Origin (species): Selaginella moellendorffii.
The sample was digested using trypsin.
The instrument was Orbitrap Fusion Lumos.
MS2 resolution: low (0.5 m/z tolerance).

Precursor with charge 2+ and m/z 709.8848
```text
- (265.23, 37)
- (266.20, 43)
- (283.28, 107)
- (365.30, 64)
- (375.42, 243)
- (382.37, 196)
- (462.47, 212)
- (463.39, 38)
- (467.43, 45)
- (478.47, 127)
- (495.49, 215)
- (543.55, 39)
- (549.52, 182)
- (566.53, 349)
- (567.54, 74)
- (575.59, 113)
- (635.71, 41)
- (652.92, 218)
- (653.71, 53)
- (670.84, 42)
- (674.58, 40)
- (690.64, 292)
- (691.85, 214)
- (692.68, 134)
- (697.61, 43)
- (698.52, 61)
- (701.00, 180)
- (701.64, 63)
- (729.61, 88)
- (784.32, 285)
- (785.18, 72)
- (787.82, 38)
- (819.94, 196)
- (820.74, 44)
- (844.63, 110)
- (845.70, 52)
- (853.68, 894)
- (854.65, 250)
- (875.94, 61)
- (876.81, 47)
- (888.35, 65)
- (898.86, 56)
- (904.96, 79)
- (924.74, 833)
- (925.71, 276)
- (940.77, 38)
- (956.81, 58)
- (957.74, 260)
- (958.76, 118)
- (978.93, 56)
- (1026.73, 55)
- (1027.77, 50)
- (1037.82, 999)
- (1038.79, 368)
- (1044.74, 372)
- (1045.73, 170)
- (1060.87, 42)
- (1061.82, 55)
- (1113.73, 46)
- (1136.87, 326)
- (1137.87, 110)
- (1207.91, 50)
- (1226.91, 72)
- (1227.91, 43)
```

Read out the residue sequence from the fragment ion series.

The 2+ precursor at m/z 709.8848 corresponds to a neutral mass of 1417.755 Da.

The y series goes from the C-terminus, and its starting value is water plus a proton (19.018):
y? 375.42: +356.40 = residues not identified by this step
y? 462.47: +87.05 = S
y? 575.59: +113.12 = L/I
y? 690.64: +115.05 = D
y? 853.68: +163.04 = Y
y? 924.74: +71.06 = A
y? 1037.82: +113.08 = L/I
y? 1136.87: +99.05 = V
y? 1207.91: +71.04 = A
How far from the last y ion to MH+? 210.85 = a gap that may be N + P (this step gives no order)

From the N-terminus, the b series, with one proton (1.007) as its origin:
b? 283.28: +282.27 = residues not identified by this step
b? 382.37: +99.09 = V
b? 495.49: +113.12 = L/I
b? 566.53: +71.04 = A
b? 729.61: +163.08 = Y
b? 844.63: +115.02 = D
b? 957.74: +113.11 = L/I
b? 1044.74: +87.00 = S
Interval from the last b ion to the full peptide (MH+ less H2O): 356.01 = residues not identified by this step

From these steps alone: <gap 210.85>AVLAYDLS<gap 356.40>. Any L could be I.

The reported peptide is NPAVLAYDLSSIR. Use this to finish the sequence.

NP accounts for the 210.85 gap (calc. 211.096).
SIR accounts for the 356.40 gap (calc. 356.217).
Whole peptide: calculated 1417.757 Da, measured 1417.755.

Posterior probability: 99%
Explained peaks:
375.42 → y3
462.47 → y4
575.59 → y5
690.64 → y6
853.68 → y7
924.74 → y8
1037.82 → y9
1136.87 → y10
1207.91 → y11
652.92 → y12++
283.28 → b3
382.37 → b4
495.49 → b5
566.53 → b6
729.61 → b7
844.63 → b8
957.74 → b9
1044.74 → b10
266.20 → b3-NH3
365.30 → b4-NH3
478.47 → b5-NH3
549.52 → b6-NH3
940.77 → b9-NH3
1026.73 → b10-H2O
1113.73 → b11-H2O
1226.91 → b12-H2O
467.43 → a5
701.00 → prec-H2O++
463.39 → y4 M+1
567.54 → b6 M+1
845.70 → b8 M+1
854.65 → y7 M+1
925.71 → y8 M+1
958.76 → b9 M+1
1038.79 → y9 M+1
1045.73 → b10 M+1
1137.87 → y10 M+1